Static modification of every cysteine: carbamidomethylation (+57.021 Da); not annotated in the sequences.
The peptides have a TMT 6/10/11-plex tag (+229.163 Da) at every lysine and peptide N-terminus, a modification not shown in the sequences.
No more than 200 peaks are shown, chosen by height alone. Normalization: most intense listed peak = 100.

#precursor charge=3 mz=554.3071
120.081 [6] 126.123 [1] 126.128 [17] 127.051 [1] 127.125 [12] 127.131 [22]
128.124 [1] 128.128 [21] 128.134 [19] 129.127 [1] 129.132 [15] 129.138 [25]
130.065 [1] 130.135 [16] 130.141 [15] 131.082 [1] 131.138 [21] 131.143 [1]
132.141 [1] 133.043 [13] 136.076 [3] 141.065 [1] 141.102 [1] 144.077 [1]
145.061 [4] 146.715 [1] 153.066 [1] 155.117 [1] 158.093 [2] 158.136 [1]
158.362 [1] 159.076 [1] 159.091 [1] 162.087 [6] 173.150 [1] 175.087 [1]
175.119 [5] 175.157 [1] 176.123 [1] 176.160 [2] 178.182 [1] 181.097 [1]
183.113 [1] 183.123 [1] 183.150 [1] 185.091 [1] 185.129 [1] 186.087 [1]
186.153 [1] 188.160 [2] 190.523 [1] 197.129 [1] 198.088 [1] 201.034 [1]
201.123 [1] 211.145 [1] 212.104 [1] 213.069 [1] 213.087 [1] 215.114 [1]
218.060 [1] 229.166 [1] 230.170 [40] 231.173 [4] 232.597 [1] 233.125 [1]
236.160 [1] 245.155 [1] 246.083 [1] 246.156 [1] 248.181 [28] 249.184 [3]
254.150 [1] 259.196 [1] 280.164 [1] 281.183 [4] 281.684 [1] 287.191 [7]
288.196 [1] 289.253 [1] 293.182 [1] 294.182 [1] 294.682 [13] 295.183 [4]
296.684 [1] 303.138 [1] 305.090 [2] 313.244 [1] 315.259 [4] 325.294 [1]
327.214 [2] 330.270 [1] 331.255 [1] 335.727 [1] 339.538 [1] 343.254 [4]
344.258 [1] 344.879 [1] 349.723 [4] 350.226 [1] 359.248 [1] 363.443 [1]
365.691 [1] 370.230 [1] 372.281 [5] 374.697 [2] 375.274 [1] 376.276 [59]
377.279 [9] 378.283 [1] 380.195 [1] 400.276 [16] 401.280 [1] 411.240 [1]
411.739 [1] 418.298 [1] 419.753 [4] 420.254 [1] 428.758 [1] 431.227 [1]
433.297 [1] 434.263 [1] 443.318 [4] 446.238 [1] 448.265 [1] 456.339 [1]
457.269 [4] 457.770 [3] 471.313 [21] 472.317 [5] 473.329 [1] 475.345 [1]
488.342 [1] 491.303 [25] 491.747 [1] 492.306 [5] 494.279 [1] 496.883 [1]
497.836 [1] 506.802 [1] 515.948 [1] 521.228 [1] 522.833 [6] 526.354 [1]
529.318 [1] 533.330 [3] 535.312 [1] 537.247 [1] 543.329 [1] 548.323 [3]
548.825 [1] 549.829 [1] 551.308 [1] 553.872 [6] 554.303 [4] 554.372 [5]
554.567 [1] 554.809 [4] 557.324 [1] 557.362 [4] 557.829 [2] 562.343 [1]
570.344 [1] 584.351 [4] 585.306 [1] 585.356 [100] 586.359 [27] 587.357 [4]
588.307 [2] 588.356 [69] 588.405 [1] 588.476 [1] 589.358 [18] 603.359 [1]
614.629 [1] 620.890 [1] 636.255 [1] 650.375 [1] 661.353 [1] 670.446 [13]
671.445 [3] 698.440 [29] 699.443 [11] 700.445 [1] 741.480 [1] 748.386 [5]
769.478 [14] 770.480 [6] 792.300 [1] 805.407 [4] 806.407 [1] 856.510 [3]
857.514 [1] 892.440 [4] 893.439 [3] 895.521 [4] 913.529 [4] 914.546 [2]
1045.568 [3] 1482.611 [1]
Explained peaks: 585.356 -> b4, 588.356 -> y3, 376.276 -> y1, 230.170 -> whole tag, 698.440 -> b5, 586.359 -> b4 13C, 129.138 -> reporter, 491.303 -> y2, 127.131 -> reporter, 131.138 -> reporter, 128.128 -> reporter, 471.313 -> b3, 128.134 -> reporter, 589.358 -> y3 13C, 126.128 -> reporter, 130.135 -> reporter, 400.276 -> b2, 129.132 -> reporter, 130.141 -> reporter, 769.478 -> b6, 670.446 -> a5, 133.043 -> imm(C(cam)), 294.682 -> y3^2, 127.125 -> reporter, 699.443 -> b5 13C, 377.279 -> y1 13C, 287.191 -> b1, 770.480 -> b6 13C, 472.317 -> b3 13C, 748.386 -> y4, 492.306 -> y2 13C, 372.281 -> a2, 587.357 -> b4 13C2, 231.173 -> whole tag 13C, 295.183 -> y3^2 13C, 913.529 -> b8, 892.440 -> y6, 145.061 -> int. SG, 557.362 -> a4, 895.521 -> b8-18, 443.318 -> a3, 805.407 -> y5, 671.445 -> a5 13C, 856.510 -> b7, 893.439 -> y6 13C, 158.093 -> int. AN-28, 374.697 -> y4^2, 305.090 -> int. SGC, 186.087 -> int. AN, 857.514 -> b7 13C, 570.344 -> y3-18, 806.407 -> y5 13C, 401.280 -> b2 13C, 741.480 -> a6, 213.087 -> int. PD, 131.143 -> reporter, 159.076 -> int. AS, 700.445 -> b5 13C2, 365.691 -> y4-18^2, 218.060 -> int. GC, 288.196 -> b1 13C, 128.124 -> reporter, 378.283 -> y1 13C2, 129.127 -> reporter, 132.141 -> reporter 13C, 126.123 -> reporter, 259.196 -> a1, 359.248 -> y1-17, 185.091 -> int. PD-28, 185.129 -> int. LA, 131.082 -> int. AS-28, 141.065 -> int. AS-18, 127.051 -> int. SG-18
Assignment: GLANLASGCPDK (99%)
Modified residues: only the fixed ones | Explained intensity: 78% | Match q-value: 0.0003 | Organism: Homo sapiens | Order taken from the database: none

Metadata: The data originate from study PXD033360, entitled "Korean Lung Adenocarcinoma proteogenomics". Organism of origin: Homo sapiens. Conditions of this sample: material: lung tissue; clinical group: never-smoker lung adenocarcinoma without EGFR or ALK alteration; extract: tryptic peptides, high-pH reversed-phase fraction, global proteome; fraction: 8. Digestion of the proteins employed trypsin. Data were collected with HCD fragmentation on Q Exactive.